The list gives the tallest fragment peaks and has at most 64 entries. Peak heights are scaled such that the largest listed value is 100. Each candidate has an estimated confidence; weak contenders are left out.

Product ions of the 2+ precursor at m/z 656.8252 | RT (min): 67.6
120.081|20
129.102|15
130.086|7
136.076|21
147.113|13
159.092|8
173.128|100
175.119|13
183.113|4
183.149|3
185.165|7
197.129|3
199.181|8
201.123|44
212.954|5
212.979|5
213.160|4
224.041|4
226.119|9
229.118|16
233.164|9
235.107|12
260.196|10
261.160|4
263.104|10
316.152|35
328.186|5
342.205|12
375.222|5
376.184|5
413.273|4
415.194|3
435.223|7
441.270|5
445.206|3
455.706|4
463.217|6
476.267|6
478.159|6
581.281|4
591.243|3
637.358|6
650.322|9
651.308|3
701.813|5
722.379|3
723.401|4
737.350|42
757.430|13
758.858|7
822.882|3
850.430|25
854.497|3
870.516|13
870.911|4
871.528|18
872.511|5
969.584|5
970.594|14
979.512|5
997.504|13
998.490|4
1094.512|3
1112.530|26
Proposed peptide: SLDFLSC(+71.04)TDLK
Estimated confidence: very strong, 99%
Other candidates: -
PTMs: propionamide on C7 | Chemical formula: C57H93N13O20S | Precursor error: -1.7 ppm | Intensity explained: 62% | Cleavages seen: 9 of 10 | Protein match: N-acetylneuraminate lyase (NPL, Q29RY9) | Taxon: Bos taurus
Fragment ions: imm. F = 120.081 | y1-H2O = 129.102 | y1-NH3 = 130.086 | y1 = 147.113 | a2 = 173.128 | b2-H2O = 183.113 | b2 = 201.123 | internal-FL-CO = 233.164 | internal-DF-CO = 235.107 | y2 = 260.196 | internal-FL = 261.160 | internal-DF = 263.104 | b3 = 316.152 | y3 = 375.222 | internal-LDF = 376.184 | a4 = 435.223 | b4-H2O = 445.206 | b4 = 463.217 | y4 = 476.267 | internal-SC(+71.04)TD = 478.159 | y5 = 650.322 | y6 = 737.350 | y7 = 850.430 | y8 = 997.504 | y9-H2O = 1094.512 | y9 = 1112.530
Apparently also in the isolation window: IDIVINNAGILR, 2+, precursor 655.89. Ions: y1 = 175.119 | b2 = 229.118 | b3 = 342.205 | b4 = 441.270 | y7 = 757.430 | y8 = 870.516 | y9 = 969.584

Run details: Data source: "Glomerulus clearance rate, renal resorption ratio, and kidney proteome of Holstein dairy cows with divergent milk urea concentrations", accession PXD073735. Sample: Bos taurus. Digestion protease: trypsin. The experiment used Q Exactive HF as its mass spectrometer.